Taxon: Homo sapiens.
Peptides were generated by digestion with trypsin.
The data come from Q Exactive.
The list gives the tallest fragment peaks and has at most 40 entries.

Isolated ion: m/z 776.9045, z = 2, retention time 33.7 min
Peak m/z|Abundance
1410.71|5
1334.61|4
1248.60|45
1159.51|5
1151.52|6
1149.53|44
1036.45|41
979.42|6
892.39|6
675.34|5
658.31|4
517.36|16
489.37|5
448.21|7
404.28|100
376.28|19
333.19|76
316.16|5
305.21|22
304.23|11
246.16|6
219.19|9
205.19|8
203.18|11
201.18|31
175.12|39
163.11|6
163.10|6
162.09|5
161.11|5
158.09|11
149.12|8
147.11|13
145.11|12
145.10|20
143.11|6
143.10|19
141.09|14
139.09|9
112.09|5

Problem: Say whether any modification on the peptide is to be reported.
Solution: Reportable modification: yes; an iTRAQ 8-plex tag on the N-terminus and carbamidomethylation on C6.

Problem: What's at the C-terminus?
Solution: Arginine, symbol R.

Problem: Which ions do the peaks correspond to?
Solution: R-NH3 immonium (112.09); y_1-NH3 (158.09); y_1 (175.12); y_2 (246.16); y_3-NH3 (316.16); y_3 (333.19); a_1 (376.28); b_1 (404.28); y_4 (448.21); a_2 (489.37); b_2 (517.36); y_6-NH3 (658.31); y_6 (675.34); y_8 (892.39); y_9 (979.42); y_10 (1036.45); y_11 (1149.53)

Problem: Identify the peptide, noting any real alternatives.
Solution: (itraq8)-VIGSGC(cam)NLDSAR - very strong